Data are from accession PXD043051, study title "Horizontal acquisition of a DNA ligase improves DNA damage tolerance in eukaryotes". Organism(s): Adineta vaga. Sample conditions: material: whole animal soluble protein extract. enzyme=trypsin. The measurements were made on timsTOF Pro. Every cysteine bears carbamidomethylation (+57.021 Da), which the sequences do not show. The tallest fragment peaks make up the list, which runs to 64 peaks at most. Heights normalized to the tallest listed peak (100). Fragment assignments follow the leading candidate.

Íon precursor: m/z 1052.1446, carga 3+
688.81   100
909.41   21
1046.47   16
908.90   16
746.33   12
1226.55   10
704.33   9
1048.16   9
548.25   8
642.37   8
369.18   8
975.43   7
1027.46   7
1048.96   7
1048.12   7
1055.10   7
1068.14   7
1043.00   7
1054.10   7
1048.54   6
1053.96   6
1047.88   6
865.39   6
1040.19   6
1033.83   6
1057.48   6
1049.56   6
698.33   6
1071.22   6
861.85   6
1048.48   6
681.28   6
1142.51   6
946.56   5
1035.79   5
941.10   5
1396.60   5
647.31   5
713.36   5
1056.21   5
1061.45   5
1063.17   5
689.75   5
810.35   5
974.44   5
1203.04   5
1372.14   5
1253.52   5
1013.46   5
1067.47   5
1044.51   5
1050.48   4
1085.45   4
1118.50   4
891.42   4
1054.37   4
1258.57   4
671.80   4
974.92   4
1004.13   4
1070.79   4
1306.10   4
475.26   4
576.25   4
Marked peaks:
681.28  y5
1142.51  y9
688.81  y11 2+
746.33  y12 2+
908.90  y15 2+
974.44  y16 2+
941.10  y23 3+
576.25  b5
704.33  b6
548.25  a5
1046.47  p-NH3 3+
909.41  y15 2+ 13C
First choice: FGEQNKNEIFMPIDDPHGYIQCAM[+15.9949]NR[+14.0157]
Certainty: 35%
Other candidates: none
Observed mass: 3153.412 Da